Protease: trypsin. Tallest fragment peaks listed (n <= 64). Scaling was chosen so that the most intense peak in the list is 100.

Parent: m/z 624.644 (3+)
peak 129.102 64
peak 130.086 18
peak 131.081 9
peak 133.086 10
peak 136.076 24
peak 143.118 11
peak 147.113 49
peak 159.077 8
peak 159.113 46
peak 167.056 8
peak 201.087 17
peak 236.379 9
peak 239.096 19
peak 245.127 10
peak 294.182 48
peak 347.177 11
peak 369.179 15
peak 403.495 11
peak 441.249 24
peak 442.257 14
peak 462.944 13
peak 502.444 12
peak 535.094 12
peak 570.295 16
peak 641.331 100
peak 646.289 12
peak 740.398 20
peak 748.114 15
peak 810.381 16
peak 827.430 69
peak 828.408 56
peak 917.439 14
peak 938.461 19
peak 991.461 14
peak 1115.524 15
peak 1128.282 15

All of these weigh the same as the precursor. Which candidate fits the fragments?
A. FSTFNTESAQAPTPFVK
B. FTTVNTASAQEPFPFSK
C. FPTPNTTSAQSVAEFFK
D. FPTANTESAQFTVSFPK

Answer C: FPTPNTTSAQSVAEFFK.

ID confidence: 0.99
Assignments: 129.102 y1-H2O, 130.086 y1-NH3, 131.081 int SA-CO, 147.113 y1, 159.077 int SA, 201.087 int AE, 245.127 b2, 294.182 y2, 441.249 y3, 442.257 y3 13C, 570.295 y4, 641.331 y5, 740.398 y6, 827.430 y7, 917.439 b9, 938.461 y8-NH3